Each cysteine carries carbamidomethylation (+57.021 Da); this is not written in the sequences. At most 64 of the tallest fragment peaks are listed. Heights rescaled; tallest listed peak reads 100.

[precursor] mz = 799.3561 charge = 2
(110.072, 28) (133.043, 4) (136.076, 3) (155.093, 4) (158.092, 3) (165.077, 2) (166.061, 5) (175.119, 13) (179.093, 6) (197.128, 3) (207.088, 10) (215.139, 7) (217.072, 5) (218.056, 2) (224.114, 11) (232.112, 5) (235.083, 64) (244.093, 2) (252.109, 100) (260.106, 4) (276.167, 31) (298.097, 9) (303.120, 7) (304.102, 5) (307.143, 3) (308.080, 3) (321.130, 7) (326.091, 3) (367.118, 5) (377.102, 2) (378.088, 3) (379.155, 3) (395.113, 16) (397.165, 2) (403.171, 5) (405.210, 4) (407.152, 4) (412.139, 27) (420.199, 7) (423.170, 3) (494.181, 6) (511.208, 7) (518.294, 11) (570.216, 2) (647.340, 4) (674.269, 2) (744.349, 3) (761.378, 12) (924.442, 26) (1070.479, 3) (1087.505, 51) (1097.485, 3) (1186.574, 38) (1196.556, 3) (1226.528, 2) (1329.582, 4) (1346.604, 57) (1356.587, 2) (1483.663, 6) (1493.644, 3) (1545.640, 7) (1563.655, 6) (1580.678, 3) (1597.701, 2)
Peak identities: 110.072 [imm(H)], 133.043 [imm(C(cam))], 136.076 [imm(Y)], 158.092 [y1-NH3+], 175.119 [y1+], 224.114 [a2+], 232.112 [internal CV-CO], 235.083 [b2-NH3+], 244.093 [internal NE], 252.109 [b2+], 260.106 [internal CV], 276.167 [y2+], 298.097 [internal HC], 395.113 [b3-NH3+], 397.165 [internal HCV], 405.210 [y3+], 412.139 [b3+], 423.170 [internal CVY], 494.181 [b4-NH3+], 511.208 [b4+], 518.294 [y4+], 570.216 [internal YYNE], 647.340 [y5+], 674.269 [b5+], 744.349 [y6-NH3+], 761.378 [y6+], 924.442 [y7+], 1070.479 [y8-NH3+], 1087.505 [y8+], 1186.574 [y9+], 1329.582 [y10-NH3+], 1346.604 [y10+], 1483.663 [y11+], 1597.701 [parent+]
First choice: NHCVYYNELETR
ID confidence: 99%
Other possibilities: nothing close
Elemental formula: C68H100N20O23S; Calculated mass: 1596.6991 Da; Share of listed intensity explained: 81%; Backbone bonds with an ion: 11 of 11; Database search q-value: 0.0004; Neutral mass: 1596.698 Da

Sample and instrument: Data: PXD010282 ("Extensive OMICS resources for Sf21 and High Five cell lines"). Species listed for the study: Spodoptera frugiperda and Trichoplusia ni. The sample: strain: Sf21; material: cells; extract: tryptic peptides, high pH reversed-phase prefractionated; method: MaxQuant Andromeda peak list, HCD FTMS. Protease for the digest: trypsin. Where isotope peaks gave a fragment's charge, it was converted to its singly charged m/z.